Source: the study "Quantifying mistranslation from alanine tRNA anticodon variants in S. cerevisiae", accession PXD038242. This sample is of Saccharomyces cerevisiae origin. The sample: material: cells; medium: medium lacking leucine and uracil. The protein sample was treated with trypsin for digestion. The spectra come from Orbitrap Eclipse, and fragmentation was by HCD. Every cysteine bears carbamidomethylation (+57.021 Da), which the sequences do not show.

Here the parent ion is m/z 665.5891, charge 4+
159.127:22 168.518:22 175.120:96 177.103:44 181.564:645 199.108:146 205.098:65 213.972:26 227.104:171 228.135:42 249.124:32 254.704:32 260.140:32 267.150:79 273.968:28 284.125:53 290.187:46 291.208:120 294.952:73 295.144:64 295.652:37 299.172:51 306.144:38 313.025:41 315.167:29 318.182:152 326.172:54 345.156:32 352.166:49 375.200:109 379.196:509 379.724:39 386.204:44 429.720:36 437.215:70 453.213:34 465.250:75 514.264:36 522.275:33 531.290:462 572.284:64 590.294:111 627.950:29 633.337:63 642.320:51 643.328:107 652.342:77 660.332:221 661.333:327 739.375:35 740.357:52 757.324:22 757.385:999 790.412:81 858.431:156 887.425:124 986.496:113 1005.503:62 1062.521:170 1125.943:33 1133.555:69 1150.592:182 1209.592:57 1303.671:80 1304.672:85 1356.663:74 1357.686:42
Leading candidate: FGASGK[+42.0106]APEVFK[+42.0106]FFGFTPEGVAER (confidence 0.80)
Neutral mass: 2658.327 Da
What each peak is: 175.12 is y1+, 177.10 is a2+, 199.11 is internal TP, 205.10 is b2+, 227.10 is internal PE, 228.14 is internal GK[+42.0106], 249.12 is internal FT, 267.15 is internal FF-CO, 284.13 is internal PEG, 290.19 is internal FK[+42.0106]-CO, 295.14 is internal FF, 295.65 is b6++, 299.17 is internal GK[+42.0106]A, 306.14 is internal GFT, 315.17 is internal SGK[+42.0106], 318.18 is internal FK[+42.0106], 326.17 is internal PEV, 345.16 is b4-H2O+, 352.17 is internal FFG, 375.20 is y3+, 379.20 is y7++, 386.20 is internal ASGK[+42.0106], 429.72 is y8++, 453.21 is internal FGFT, 465.25 is internal FK[+42.0106]F, 514.26 is y5-NH3+, 522.28 is internal K[+42.0106]FFG, 531.29 is y5+, 572.28 is b6-H2O+, 590.29 is b6+, 633.34 is a7+, 642.32 is y6-H2O+, 643.33 is b7-H2O+, 652.34 is b12++, 660.33 is y6+, 661.33 is b7+, 739.38 is y7-H2O+, 740.36 is y7-NH3+, 757.39 is y7+, 790.41 is internal PEVFK[+42.0106]F, 858.43 is y8+, 887.43 is b9+, 986.50 is b10+, 1005.50 is y9+, 1062.52 is y10+, 1133.56 is b11+, 1209.59 is y11+, 1303.67 is b12+, 1304.67 is b12+ isotope, 1356.66 is y12+